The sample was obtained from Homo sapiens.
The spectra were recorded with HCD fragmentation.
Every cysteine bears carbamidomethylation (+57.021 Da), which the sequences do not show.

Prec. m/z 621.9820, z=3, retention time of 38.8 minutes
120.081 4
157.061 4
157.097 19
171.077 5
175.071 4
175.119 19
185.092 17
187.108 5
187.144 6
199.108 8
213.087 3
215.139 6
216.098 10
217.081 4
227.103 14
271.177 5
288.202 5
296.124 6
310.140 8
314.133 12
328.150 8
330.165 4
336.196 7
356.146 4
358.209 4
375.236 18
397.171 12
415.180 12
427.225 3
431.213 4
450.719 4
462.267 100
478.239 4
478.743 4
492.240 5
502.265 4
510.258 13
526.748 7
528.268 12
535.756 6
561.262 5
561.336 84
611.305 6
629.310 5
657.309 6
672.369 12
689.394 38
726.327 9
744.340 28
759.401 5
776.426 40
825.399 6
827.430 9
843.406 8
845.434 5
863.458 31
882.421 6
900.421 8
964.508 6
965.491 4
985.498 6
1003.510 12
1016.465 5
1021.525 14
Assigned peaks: 175.119: y1+; 288.202: y2+; 375.236: y3+; 462.267: y4+; 561.336: y5+; 689.394: y6+; 776.426: y7+; 863.458: y8+; 964.508: y9+; 1021.525: y10+; 185.092: b2+; 314.133: b3+; 415.180: b4+; 528.268: b5+; 629.310: b6+; 744.340: b7+; 843.406: b8+; 900.421: b9+; 271.177: y2-NH3+; 358.209: y3-NH3+; 672.369: y6-NH3+; 336.196: y6-H2O++; 759.401: y7-NH3+; 1003.510: y10-H2O+; 502.265: y10-H2O++; 296.124: b3-H2O+; 397.171: b4-H2O+; 510.258: b5-H2O+; 611.305: b6-H2O+; 726.327: b7-H2O+; 825.399: b8-H2O+; 882.421: b9-H2O+; 157.097: a2+; 157.061: int SS-H2O; 175.071: int SS; 187.108: int VS; 187.144: int TL-CO; 199.108: int PE-CO; 215.139: int TL; 216.098: int SQ; 217.081: int TD; 227.103: int PE; 310.140: int PET-H2O; 328.150: int PET; 330.165: int LTD; 431.213: int TLTD; 657.309: int PETLTD
Likeliest peptide: SPETLTDVGTSSQVSSLR
Est. probability: 99%
PTMs: none | Molecular formula: C76H130N22O32 | Monoisotopic mass: 1862.9222 Da | Error: +1.1 ppm | Protein match: Protein FAM221A (FAM221A, A4D161) | Protein positions: 242-259 | Species: Homo sapiens | Measured neutral mass: 1862.924 Da | Order not shown by the fragments: S1-P2